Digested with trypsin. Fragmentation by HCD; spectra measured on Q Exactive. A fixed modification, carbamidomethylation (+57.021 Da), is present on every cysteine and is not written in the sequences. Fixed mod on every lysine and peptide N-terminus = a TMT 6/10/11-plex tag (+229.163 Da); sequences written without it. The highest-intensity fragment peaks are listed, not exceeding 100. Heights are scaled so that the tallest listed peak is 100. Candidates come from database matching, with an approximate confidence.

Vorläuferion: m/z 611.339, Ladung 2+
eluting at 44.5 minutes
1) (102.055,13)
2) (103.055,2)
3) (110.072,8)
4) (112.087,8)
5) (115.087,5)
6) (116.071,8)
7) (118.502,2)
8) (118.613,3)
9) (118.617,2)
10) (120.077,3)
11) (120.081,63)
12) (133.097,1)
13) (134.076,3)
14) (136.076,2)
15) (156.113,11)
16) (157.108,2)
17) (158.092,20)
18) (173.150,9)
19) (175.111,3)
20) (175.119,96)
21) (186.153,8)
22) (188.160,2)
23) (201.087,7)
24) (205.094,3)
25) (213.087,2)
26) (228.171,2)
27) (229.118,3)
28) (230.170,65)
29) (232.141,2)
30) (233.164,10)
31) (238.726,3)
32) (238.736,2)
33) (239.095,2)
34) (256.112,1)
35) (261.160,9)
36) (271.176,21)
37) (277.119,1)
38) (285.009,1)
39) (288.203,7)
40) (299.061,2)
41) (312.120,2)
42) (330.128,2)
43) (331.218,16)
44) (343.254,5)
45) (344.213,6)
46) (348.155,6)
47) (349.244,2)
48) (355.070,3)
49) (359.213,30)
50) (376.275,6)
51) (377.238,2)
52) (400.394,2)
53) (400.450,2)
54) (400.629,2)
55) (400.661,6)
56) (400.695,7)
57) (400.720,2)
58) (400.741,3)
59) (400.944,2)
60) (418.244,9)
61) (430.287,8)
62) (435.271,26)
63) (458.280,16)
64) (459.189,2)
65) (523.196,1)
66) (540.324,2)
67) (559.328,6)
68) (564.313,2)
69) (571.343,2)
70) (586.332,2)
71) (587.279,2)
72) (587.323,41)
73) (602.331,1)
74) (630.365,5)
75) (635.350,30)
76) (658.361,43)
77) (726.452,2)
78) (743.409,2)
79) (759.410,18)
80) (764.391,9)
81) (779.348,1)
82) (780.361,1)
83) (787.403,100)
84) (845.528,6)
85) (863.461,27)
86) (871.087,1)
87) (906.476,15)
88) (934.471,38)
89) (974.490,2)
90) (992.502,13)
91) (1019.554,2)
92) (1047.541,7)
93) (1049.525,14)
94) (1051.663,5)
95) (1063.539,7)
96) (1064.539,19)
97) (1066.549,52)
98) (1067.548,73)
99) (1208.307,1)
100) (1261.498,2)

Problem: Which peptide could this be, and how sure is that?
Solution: EVEAEFLR (prob. 99%)

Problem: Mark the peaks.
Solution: 175.12 -> y1, 288.20 -> y2, 435.27 -> y3, 564.31 -> y4, 635.35 -> y5, 764.39 -> y6, 863.46 -> y7, 359.21 -> b1, 458.28 -> b2, 587.32 -> b3, 658.36 -> b4, 787.40 -> b5, 934.47 -> b6, 157.11 -> y1-H2O, 158.09 -> y1-NH3, 271.18 -> y2-NH3, 418.24 -> y3-NH3, 331.22 -> a1, 430.29 -> a2, 559.33 -> a3, 630.37 -> a4, 759.41 -> a5, 906.48 -> a6, 602.33 -> precursor-H2O(2+), 201.09 -> int(EA), 229.12 -> int(VE), 233.16 -> int(FL-CO), 261.16 -> int(FL), 277.12 -> int(EF), 312.12 -> int(EAE-H2O), 330.13 -> int(EAE), 348.16 -> int(AEF), 102.06 -> imm. E, 112.09 -> imm. R-NH3, 120.08 -> imm. F, 230.17 -> intact tag

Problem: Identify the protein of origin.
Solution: Inositol 1,4,5-triphosphate receptor associated 2 (Irag2, F1LXR9), residues 186 to 193.

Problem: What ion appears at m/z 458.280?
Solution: The peak at m/z 458.280 belongs to b2, i.e. the first 2 residues (EV), charge 1+.

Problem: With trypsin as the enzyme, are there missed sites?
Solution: The peptide contains none.

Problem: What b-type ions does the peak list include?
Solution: b1, b2, b3, b4, b5 and b6.